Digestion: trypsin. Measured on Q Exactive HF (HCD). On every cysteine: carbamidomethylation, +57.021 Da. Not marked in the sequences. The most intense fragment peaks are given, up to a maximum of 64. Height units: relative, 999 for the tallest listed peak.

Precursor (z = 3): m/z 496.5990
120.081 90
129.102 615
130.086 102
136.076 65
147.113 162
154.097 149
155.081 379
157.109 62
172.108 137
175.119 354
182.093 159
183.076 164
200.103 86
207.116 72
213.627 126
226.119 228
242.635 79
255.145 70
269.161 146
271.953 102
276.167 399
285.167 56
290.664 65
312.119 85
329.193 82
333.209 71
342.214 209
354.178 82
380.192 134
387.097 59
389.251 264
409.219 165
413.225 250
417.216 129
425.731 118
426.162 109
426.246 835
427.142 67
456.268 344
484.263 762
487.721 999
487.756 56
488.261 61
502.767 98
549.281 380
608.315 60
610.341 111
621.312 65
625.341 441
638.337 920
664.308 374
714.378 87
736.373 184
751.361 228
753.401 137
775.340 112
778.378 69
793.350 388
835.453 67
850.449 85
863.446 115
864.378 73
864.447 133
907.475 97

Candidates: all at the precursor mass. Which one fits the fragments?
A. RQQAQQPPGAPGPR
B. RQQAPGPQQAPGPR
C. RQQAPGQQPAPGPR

Best fit: B
Matches among the b and y ions: 10 for A, 17 for B and 14 for C.

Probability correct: 99%
Peak annotations: 155.081 (internal-PG), 157.109 (y1-H2O), 175.119 (y1), 207.116 (b3^2), 213.627 (y4^2), 226.119 (internal-PQ), 242.635 (b4^2), 255.145 (y2-NH3), 285.167 (b2), 329.193 (y3), 354.178 (internal-PQQ), 380.192 (internal-PGPQ), 409.219 (y4-NH3), 413.225 (b3), 417.216 (y8-NH3^2), 425.731 (y8^2), 426.246 (y4), 456.268 (a4), 484.263 (b4), 502.767 (y10^2), 608.315 (y6-NH3), 610.341 (a6), 621.312 (b6-NH3), 625.341 (y6), 638.337 (b6), 736.373 (y7-NH3), 753.401 (y7), 835.453 (a8), 850.449 (y8), 863.446 (b8), 907.475 (y9)
Probably mixed in: QAEDCITR, charge 2, m/z 496.73; its peaks: 200.103 (b2), 276.167 (y2), 389.251 (y3), 549.281 (y4), 664.308 (y5), 793.350 (y6)